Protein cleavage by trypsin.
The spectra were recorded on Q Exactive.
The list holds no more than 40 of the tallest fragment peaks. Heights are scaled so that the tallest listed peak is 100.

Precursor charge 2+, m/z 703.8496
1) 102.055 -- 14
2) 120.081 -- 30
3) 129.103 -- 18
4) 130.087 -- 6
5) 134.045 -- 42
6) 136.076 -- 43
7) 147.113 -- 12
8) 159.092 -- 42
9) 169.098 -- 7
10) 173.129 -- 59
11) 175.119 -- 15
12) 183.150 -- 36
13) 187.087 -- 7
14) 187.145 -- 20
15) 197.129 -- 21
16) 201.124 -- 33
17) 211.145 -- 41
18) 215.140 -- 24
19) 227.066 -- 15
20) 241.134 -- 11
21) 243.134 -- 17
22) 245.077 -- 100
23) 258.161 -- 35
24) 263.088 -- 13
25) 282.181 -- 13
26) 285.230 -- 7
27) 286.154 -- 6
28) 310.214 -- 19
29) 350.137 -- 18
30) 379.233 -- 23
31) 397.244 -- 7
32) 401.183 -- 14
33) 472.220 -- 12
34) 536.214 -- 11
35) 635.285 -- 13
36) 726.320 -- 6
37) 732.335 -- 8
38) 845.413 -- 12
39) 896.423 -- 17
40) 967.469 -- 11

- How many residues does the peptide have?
  12 residues in total.

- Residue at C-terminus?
  Aspartate, symbol D.

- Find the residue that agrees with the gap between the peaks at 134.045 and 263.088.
  Spacing 129.043 -> glutamate (E), residue mass 129.043.

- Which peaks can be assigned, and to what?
  immonium E 102.06; y1 134.05; immonium Y 136.08; immonium W 159.09; y2-H2O 245.08; a2 258.16; y2 263.09; b2 286.15; internal-PIV 310.21; internal-DAY 350.14; internal-PIVS 397.24; b3 401.18; b4 472.22; b5 635.29; b6 732.34; b7 845.41

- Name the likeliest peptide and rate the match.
  WVDAYPIVSIED
Reliability: high, 99%
Lower-ranked matches: none close

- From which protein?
  Enolase (eno, A0AAE6M6D2, Treponema phagedenis), residues 279 to 290.